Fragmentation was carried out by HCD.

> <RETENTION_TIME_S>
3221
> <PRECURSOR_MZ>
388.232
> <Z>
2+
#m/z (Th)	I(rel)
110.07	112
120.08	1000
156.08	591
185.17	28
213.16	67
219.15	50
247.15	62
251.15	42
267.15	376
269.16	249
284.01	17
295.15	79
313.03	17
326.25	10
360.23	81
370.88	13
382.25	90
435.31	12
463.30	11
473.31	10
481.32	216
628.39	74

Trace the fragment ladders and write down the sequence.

The precursor appears at m/z 388.232 with charge 2+; its neutral mass is 774.449 Da.

From the C-terminus, the y series, with water plus one proton (19.018) as its origin:
y1 156.08: +137.06 = H
y2 269.16: +113.08 = L/I
y3 382.25: +113.09 = L/I
y4 481.32: +99.07 = V
y5 628.39: +147.07 = F
Beyond the last y ion, up to the whole peptide (MH+): 147.07 = F

Spectrum assigned to FFVLLH (calc. 774.443 Da). The masses do not tell L from I, so that choice is not read from the ladders.

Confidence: high
What each peak is: 156.08 -> y1 | 269.16 -> y2 | 382.25 -> y3 | 481.32 -> y4 | 628.39 -> y5 | 295.15 -> b2 | 251.15 -> y2-H2O | 267.15 -> a2 | 185.17 -> int VL-CO | 213.16 -> int VL | 219.15 -> int FV-CO | 247.15 -> int FV | 326.25 -> int VLL | 360.23 -> int FVL | 110.07 -> Imm-H | 120.08 -> Imm-F